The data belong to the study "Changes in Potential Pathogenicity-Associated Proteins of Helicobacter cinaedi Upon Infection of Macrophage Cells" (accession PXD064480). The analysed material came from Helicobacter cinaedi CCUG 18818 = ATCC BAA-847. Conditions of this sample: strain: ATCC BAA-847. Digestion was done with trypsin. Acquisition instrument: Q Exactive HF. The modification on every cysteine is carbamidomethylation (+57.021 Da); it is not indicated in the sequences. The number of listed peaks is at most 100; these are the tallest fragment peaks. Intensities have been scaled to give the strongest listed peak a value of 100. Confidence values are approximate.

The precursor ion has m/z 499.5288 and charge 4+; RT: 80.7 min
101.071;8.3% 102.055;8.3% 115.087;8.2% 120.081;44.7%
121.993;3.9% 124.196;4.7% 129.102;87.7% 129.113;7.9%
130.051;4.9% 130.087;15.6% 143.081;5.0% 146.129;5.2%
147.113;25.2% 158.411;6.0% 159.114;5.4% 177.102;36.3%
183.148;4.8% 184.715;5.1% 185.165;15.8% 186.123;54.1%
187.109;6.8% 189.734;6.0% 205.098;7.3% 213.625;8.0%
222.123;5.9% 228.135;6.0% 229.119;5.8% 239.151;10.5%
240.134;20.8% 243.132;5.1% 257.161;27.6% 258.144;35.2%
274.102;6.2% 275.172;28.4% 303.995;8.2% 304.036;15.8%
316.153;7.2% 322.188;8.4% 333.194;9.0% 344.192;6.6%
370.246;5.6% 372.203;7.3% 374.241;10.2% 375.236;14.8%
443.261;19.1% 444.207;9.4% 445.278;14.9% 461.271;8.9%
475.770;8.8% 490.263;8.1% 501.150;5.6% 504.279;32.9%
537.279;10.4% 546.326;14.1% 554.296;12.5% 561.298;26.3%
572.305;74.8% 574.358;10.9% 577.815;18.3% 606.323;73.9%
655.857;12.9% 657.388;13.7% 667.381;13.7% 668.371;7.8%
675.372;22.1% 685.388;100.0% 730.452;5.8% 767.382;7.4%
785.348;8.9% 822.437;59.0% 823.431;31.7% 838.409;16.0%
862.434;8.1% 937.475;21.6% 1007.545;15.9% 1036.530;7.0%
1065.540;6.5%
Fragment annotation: y1+ 147.113 | y2+ 275.172 | y3+ 374.241 | y4+ 445.278 | y5+ 546.326 | y6+ 675.372 | y7+ 822.437 | y8++ 475.770 | y9+ 1007.545 | y9++ 504.279 | y10++ 577.815 | y11++ 606.323 | y12++ 655.857 | b2+ 257.161 | b3+ 344.192 | b4+ 443.261 | b5+ 572.305 | b6+ 685.388 | y1-H2O+ 129.102 | y1-NH3+ 130.087 | y2-NH3+ 258.144 | b2-H2O+ 239.151 | b2-NH3+ 240.134 | b2-H2O++ 120.081 | b4-NH3++ 213.625 | b5-H2O+ 554.296 | b6-H2O+ 667.381 | int. SV-CO 159.114 | int. GF-CO 177.102 | int. GK 186.123 | int. SV 187.109 | int. GF 205.098 | int. VQ 228.135 | int. VE 229.119 | int. EL 243.132 | int. SVE 316.153 | int. FGK 333.194 | int. QSVE 444.207 | Imm-Q 101.071 | Imm-E 102.055
Rank 1: KQSVELVGFGKFETAVQK
Chance of being right: 99%
Chemical formula: C91H147N23O27 | Monoisotopic mass: 1994.0837 Da | Precursor error: +1.2 ppm | Intensity explained: 73% | Species: Helicobacter cinaedi | Measured neutral mass: 1994.086 Da